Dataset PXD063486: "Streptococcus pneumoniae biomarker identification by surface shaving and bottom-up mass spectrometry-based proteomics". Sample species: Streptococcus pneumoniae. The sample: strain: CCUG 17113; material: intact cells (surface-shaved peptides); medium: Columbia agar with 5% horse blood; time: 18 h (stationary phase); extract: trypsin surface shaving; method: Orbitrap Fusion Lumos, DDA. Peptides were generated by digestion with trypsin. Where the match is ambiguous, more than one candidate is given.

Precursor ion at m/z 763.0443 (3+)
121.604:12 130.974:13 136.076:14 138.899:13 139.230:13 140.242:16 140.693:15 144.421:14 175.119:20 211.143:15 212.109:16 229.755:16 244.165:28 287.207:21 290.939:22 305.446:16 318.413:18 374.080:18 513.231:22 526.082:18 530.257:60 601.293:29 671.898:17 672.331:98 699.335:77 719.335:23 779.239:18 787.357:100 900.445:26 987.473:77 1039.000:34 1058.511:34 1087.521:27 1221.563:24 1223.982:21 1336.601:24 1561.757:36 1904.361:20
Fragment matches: {"imm(Y)": 136.076, "y1": 175.119, "b2": 211.143, "y4-NH3": 513.231, "y4": 530.257, "y5": 601.293, "y6": 672.331, "y7": 787.357, "y8": 900.445, "y9": 987.473, "y19++": 1039.000, "y10": 1058.511, "y20++": 1087.521, "y11": 1221.563, "y12": 1336.601, "y14": 1561.757}
First choice: LPSSVNQPKDYASIDAAPEER (prob. 0.99)
Formula: C98H155N27O36
Calculated monoisotopic mass: 2286.1128 Da
Error: -0.8 ppm
Matched intensity: 59%
Cleavages seen: 13 of 20
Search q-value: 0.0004
Order not fixed by the main ion series: S3-Q7, P8-K9, P18-E20